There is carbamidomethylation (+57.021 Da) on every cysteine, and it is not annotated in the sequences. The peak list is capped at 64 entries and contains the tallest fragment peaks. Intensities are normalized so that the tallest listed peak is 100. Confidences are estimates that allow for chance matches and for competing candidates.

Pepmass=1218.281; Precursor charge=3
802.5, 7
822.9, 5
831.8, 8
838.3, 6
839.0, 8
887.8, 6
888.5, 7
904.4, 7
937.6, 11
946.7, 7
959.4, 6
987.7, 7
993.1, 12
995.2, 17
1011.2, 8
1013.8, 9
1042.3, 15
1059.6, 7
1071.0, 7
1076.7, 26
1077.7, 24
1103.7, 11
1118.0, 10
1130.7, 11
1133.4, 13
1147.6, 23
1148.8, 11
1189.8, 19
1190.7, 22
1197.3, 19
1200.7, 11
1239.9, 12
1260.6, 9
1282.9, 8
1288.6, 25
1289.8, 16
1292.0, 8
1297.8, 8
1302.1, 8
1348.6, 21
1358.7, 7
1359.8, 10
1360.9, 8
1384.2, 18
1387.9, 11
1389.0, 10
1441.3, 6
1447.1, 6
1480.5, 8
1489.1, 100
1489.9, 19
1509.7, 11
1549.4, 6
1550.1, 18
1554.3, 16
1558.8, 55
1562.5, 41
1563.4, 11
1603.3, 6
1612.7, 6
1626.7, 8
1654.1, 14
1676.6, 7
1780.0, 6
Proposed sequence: SDVEVFPIALGTNAVGGHNLYPNLDEEQGKDVVR
ID confidence: 0.90
Modified residues: none
Elemental formula: C160H250N44O54
Intensity explained: 25%
From protein: Aldo/keto reductase family protein (NWMN_0572, A0A0H3KB88)
Species: Staphylococcus aureus
Measured neutral mass: 3651.821 Da
Residues the ladder does not order: S1-V3, E4-V5, P7-A9, L10-G17, H18-D25, E26-R34
Annotated peaks:
1059.6	y9
1013.8	y17(2+)
1348.6	y25(2+)
1489.1	y28(2+)
993.1	y28(3+)
1562.5	y29(2+)
1676.6	y31(2+)
1297.8	b25(2+)
1042.3	y18(2+) or y29(3+)

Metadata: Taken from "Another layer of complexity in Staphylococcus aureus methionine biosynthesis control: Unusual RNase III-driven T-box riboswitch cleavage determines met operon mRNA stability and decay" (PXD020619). The sample analysed here came from Staphylococcus aureus subsp. aureus str. Newman. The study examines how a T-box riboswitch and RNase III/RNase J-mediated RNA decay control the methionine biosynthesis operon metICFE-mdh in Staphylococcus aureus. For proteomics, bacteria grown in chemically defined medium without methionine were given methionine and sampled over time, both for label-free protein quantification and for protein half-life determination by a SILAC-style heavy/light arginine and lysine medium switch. The sample: strain: Newman; material: cells; medium: chemically defined medium without methionine; treatment: methionine addition after methionine deprivation; dose: 10 mM methionine. Proteolysis: trypsin. Fragment m/z values are accurate only to about 0.5.